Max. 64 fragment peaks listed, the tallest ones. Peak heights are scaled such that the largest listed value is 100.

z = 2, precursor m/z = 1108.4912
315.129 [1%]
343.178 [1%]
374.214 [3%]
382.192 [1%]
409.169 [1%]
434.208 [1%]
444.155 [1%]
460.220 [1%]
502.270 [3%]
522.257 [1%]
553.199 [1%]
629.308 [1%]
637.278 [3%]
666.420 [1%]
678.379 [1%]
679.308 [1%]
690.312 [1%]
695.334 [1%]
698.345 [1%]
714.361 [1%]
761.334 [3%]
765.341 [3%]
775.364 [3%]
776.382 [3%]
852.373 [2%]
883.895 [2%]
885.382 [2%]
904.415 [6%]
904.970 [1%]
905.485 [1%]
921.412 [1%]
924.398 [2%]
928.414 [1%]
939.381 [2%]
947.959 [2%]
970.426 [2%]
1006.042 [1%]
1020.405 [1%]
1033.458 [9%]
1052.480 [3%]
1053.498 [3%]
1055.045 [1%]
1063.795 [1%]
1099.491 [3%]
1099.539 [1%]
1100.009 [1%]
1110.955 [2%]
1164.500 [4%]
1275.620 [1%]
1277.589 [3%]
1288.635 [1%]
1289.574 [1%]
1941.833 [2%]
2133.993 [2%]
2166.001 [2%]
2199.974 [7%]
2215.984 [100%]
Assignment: LYSSADQSSLMEESADQAQR - 99%
Modified residues: none | Calculated monoisotopic mass: 2214.9699 Da | Cleavages seen: 12 of 19 | Taxon: Homo sapiens | Measured neutral mass: 2214.968 Da | Stretches of unproven order: L1-Y2, S3-A5, S14-D16, A18-R20
Interpreted peaks: 374.214 is y3 | 502.270 is y4 | 775.364 is y7 | 904.415 is y8 | 1033.458 is y9 | 1164.500 is y10 | 1277.589 is y11 | 970.426 is y18²⁺ | 522.257 is b5 | 637.278 is b6 | 765.341 is b7 | 852.373 is b8 | 1052.480 is b10 | 921.412 is b9-H2O | 1099.491 is p-H2O²⁺ | 2215.984 is p | 315.129 is int(ADQ) | 409.169 is int(YSSA)

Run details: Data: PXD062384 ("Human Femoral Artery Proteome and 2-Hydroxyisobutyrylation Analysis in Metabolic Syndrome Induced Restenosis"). Sampled organism(s): Homo sapiens. Enzymatic digestion was performed using trypsin. Acquisition was done on timsTOF Pro. Note that fragments of known charge are reported as if singly charged.